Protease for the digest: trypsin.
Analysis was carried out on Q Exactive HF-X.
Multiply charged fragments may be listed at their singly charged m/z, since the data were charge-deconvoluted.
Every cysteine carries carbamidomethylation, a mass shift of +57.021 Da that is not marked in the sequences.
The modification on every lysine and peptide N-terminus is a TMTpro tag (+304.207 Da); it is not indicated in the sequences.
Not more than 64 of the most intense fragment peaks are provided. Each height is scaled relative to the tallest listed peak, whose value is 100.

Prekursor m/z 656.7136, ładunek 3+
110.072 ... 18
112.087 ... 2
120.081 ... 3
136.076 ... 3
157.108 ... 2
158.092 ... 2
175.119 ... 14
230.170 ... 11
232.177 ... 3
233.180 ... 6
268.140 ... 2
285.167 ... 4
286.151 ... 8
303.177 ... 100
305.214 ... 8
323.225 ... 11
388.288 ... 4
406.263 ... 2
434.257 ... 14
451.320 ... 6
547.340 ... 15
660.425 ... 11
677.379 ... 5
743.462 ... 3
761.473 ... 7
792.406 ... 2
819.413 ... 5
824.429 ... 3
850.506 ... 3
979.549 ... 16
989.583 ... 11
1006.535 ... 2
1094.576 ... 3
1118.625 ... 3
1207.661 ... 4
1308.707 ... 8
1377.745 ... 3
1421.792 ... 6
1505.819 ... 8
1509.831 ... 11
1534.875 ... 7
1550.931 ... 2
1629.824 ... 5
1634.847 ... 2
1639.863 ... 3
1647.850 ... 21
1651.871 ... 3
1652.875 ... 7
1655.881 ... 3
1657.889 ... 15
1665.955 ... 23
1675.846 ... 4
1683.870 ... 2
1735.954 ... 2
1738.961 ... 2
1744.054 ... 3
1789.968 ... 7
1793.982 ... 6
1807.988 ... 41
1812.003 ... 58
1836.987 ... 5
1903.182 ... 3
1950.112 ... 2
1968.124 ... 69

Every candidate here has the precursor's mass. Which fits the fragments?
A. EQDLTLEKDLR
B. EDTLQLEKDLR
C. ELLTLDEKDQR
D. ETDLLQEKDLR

C, ELLTLDEKDQR.

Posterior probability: 0.99
Fragment annotation:
| m/z | ion |
|---|---|
| 303.177 | y2 |
| 1968.124 | parent |
| 1665.955 | b9 |
| 979.549 | y5 |
| 547.340 | b2 |
| 434.257 | b1 |
| 175.119 | y1 |
| 660.425 | b3 |
| 989.583 | b6 |
| 286.151 | y2-NH3 |
| 1308.707 | y8 |
| 305.214 | whole tag |
| 761.473 | b4 |
| 1534.875 | y10 |
| 1421.792 | y9 |
| 677.379 | int(DEK) |
| 1207.661 | y7 |
| 285.167 | y2-H2O |
| 1094.576 | y6 |
| 743.462 | b4-H2O |
| 1118.625 | b7 |
| 850.506 | y4 |
| 406.263 | a1 |
| 158.092 | y1-NH3 |
| 792.406 | int(DEKD) |
| 1550.931 | b8 |
| 157.108 | y1-H2O |
| 112.087 | imm(R-NH3) |